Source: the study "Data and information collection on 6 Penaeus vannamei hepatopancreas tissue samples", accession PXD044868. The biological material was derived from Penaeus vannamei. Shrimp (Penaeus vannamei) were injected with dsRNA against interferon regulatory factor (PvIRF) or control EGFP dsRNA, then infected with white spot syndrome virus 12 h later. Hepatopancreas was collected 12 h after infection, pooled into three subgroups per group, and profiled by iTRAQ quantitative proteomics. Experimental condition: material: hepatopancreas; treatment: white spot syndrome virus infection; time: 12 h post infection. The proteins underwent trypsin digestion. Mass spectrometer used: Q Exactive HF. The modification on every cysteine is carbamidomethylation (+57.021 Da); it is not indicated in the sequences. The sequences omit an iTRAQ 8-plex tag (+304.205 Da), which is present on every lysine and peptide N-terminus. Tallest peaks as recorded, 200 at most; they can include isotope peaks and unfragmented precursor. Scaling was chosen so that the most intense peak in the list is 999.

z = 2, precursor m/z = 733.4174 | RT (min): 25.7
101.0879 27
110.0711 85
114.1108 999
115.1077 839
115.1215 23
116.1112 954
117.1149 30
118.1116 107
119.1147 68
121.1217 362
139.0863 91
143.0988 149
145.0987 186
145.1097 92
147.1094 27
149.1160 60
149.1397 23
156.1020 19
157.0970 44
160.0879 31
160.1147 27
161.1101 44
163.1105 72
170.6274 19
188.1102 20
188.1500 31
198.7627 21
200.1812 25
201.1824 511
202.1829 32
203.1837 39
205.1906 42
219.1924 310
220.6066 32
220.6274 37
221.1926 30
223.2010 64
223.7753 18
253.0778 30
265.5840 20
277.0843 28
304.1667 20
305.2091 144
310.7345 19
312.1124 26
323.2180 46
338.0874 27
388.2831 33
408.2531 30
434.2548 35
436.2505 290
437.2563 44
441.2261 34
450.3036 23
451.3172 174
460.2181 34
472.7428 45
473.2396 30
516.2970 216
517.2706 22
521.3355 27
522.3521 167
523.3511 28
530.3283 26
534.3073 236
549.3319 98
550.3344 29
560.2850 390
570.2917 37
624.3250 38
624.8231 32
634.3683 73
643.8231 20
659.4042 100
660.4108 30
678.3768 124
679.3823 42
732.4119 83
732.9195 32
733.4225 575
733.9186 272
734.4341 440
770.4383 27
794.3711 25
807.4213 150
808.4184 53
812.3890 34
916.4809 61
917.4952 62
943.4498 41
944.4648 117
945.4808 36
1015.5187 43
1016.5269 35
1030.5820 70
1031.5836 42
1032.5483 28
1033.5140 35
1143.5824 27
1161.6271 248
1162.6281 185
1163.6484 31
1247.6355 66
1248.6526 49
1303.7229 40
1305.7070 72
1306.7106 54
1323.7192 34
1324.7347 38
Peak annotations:
ion	m/z
imm. H	110.07
reporter ion	114.11
reporter ion	115.11
reporter ion	115.12
reporter ion	116.11
reporter ion	117.11
reporter ion	118.11
reporter ion	119.11
reporter ion	121.12
cleaved tag	305.21
a1	408.25
b1	436.25
b1 13C	437.26
y1	451.32
b5 2+	472.74
a2	521.34
y2	522.35
y2 13C	523.35
b2	549.33
b2 13C	550.33
y3	659.40
y3 13C	660.41
b3	678.38
b3 13C	679.38
y4-H2O	770.44
b4	807.42
b4 13C	808.42
a5	916.48
y5	917.50
b5	944.46
b6	1015.52
b6 13C	1016.53
y6	1030.58
y6 13C	1031.58
Top hit: MLEEHAK (98%)
Modifications: only the fixed ones; Molecular formula: C50[13C]14H108N16[15N]2O18S; Bonds covered: 6 of 6; Taxon: Penaeus vannamei